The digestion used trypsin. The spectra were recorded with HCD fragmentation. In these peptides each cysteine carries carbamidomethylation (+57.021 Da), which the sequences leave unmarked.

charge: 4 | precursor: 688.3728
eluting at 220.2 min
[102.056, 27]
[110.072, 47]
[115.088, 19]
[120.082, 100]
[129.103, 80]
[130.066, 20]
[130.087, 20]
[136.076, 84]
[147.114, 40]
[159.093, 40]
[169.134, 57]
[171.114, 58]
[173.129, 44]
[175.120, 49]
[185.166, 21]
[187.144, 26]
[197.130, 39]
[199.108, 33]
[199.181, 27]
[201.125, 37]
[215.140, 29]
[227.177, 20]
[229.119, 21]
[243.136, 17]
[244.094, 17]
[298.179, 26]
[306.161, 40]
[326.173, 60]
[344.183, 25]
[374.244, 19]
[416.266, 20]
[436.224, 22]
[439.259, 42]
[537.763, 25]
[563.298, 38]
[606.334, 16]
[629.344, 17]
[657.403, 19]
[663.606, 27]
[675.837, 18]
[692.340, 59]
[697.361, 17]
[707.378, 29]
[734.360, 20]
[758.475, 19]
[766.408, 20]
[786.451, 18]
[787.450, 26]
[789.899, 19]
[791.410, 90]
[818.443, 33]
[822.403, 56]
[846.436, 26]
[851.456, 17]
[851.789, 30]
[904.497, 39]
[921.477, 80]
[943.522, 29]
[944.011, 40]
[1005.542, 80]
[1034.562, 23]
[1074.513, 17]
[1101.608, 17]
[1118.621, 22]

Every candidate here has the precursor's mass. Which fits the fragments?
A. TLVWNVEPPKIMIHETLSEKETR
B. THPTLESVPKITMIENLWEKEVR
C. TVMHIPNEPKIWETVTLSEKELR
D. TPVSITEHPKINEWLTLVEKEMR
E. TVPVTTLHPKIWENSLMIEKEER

D
Match counts for b and y ions: 2 for A, 4 for B, 2 for C, 14 for D and 5 for E.

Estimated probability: 99%
What each peak is:
102.06,immonium E
110.07,immonium H
159.09,immonium W
171.11,a2
175.12,y1
199.11,b2
298.18,b3
306.16,y2
326.17,int ITE-H2O
344.18,int ITE
563.30,y4
629.34,y15+++
692.34,y5
791.41,y6
818.44,y20+++
851.46,y21+++
851.79,y21+++ isotope
904.50,y7
943.52,y15++
1005.54,y8
1101.61,y9-NH3
1118.62,y9